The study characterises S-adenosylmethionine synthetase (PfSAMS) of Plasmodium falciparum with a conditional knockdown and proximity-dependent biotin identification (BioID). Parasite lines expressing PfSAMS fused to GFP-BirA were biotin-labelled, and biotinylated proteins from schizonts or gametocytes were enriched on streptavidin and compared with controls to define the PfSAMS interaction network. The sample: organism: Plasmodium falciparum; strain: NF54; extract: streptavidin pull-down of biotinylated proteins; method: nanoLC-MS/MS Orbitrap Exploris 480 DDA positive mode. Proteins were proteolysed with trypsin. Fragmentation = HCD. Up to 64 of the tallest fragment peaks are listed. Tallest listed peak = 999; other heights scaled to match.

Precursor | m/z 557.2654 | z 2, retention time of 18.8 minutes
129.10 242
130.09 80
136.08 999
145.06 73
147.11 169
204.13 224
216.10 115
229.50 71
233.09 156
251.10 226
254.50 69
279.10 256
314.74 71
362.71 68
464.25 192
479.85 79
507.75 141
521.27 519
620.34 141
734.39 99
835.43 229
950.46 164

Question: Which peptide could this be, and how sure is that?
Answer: {"YDTNVGPYGK": 0.99}

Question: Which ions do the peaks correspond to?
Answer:
* 147.11 = y1
* 204.13 = y2
* 464.25 = y4
* 521.27 = y5
* 620.34 = y6
* 734.39 = y7
* 835.43 = y8
* 950.46 = y9
* 279.10 = b2
* 129.10 = y1-18
* 130.09 = y1-17
* 251.10 = a2
* 216.10 = internal-TN
* 136.08 = Imm-Y

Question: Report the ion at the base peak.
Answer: m/z 136.08 is Imm-Y: the immonium ion of tyrosine.

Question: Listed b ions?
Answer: b2.